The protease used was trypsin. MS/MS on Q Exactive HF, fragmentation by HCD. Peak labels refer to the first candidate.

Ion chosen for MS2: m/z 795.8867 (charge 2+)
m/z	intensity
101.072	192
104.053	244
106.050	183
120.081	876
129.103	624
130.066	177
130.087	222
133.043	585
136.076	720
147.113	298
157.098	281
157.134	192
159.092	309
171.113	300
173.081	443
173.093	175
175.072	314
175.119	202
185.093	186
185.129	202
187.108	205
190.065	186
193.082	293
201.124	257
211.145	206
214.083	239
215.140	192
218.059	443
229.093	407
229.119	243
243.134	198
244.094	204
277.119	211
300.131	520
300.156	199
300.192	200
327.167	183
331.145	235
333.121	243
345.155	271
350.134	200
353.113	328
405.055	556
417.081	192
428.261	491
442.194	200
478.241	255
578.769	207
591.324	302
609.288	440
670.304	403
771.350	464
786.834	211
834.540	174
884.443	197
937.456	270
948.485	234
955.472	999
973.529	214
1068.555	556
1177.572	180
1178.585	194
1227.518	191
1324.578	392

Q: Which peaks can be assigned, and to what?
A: 101.072 (imm(Q)), 106.050 (y1), 133.043 (imm(C(cam))), 171.113 (a2), 175.072 (y2-H2O), 193.082 (y2), 300.156 (b3), 327.167 (PTQ internal), 331.145 (LGC(+57.02) internal), 353.113 (y3), 442.194 (PTQD internal), 670.304 (PTQDLD internal), 771.350 (b7), 884.443 (b8), 937.456 (b9-H2O), 955.472 (b9), 1068.555 (b10)

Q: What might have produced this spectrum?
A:
1) TPTQDLDIALLGC(+57.02)SS [99%]

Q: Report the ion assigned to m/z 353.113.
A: m/z 353.113, ion y3, the last 3 residues (CSS), charge 1+.

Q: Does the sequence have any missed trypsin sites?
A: None.

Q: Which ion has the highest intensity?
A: m/z 955.472 represents b9, namely the first 9 residues (TPTQDLDIA), charge 1+.